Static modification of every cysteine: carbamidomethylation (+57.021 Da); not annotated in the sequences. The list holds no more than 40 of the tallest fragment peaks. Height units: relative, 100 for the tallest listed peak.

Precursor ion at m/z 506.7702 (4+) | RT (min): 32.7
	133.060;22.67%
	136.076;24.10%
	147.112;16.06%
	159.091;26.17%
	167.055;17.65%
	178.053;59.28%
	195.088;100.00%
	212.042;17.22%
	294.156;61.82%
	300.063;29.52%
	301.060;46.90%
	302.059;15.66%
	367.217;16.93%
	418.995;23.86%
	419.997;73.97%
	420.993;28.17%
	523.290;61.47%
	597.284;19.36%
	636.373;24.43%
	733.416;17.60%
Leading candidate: GHVISEEQRPGTPLYNVK
ID confidence: 0.90
Alternatives: none
Formula: C89H142N26O28; Calculated monoisotopic mass: 2023.0487 Da; Share of listed intensity explained: 46%; Cleavages seen: 6 of 17; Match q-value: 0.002; Stretches of unproven order: G1-H2, I4-T12, Y15-V17
Interpreted peaks:
195.09	b2+
294.16	b3+
523.29	y4+
636.37	y5+
136.08	imm. Y
733.42	y6+
367.22	y6++
147.11	y1+

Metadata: Virions purified by sucrose gradient, lysed in 0.5% SDS at 65°C, TCA precipitated, reduced with DTT, alkylated with iodoacetamide, trypsin digested; nanoLC-MS/MS on EASY-nLC 1200 with Q Exactive Plus, Mascot search. The sample: organism: Medusavirus; material: purified virus particles; extract: whole virion proteins, tryptic digest; genome: AP018495. Proteins were proteolysed with trypsin. Instrument used: Q Exactive Plus.